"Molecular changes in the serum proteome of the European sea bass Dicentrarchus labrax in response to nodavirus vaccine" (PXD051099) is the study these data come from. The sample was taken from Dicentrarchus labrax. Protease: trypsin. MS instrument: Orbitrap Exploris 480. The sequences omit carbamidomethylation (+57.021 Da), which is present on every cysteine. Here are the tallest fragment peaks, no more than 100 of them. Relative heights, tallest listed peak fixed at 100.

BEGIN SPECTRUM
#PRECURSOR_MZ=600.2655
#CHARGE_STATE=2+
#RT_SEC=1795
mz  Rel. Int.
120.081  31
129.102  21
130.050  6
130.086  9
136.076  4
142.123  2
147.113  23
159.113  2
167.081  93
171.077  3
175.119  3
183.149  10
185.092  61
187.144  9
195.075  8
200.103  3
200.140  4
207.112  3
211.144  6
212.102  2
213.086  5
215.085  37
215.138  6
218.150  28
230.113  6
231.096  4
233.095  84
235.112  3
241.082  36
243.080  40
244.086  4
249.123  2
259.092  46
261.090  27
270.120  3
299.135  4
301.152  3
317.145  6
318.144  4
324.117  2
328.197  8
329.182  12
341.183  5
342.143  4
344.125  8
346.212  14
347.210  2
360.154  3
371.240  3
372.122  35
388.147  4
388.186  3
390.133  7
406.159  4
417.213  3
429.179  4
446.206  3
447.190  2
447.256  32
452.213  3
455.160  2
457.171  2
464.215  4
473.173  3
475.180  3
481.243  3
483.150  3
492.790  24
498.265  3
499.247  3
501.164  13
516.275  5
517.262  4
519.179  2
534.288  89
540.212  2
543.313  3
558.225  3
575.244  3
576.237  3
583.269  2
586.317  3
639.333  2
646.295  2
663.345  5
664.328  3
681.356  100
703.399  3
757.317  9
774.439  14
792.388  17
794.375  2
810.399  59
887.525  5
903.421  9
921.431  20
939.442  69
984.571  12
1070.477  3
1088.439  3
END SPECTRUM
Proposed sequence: EMEEFSTQAK
Estimated probability: 99%
Modified residues: none | Elemental formula: C50H78N12O20S | Precursor mass error: -1.0 ppm | Explained intensity: 67% | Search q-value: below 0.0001 | Protein's organism: Dicentrarchus labrax
Assignments:
120.08 → imm F
129.10 → y1-H2O
130.09 → y1-NH3
147.11 → y1
200.10 → internal QA
200.14 → y2-H2O
212.10 → internal TQ-H2O
218.15 → y2
230.11 → internal TQ
231.10 → internal EE-CO
233.10 → a2
241.08 → internal EE-H2O
243.08 → b2-H2O
259.09 → internal EE
261.09 → b2
299.14 → internal STQ-H2O
301.15 → internal TQA
317.15 → internal STQ
328.20 → y3-H2O
329.18 → y3-NH3
341.18 → y6²⁺
346.21 → y3
372.12 → b3-H2O
388.15 → internal EEF-H2O
388.19 → internal STQA
390.13 → b3
406.16 → internal EEF
447.26 → y4
464.22 → internal FSTQ
501.16 → b4-H2O
516.28 → y5-H2O
517.26 → y5-NH3
519.18 → b4
534.29 → y5
663.35 → y6-H2O
664.33 → y6-NH3
681.36 → y6
792.39 → y7-H2O
810.40 → y7
921.43 → y8-H2O
939.44 → y8
1070.48 → y9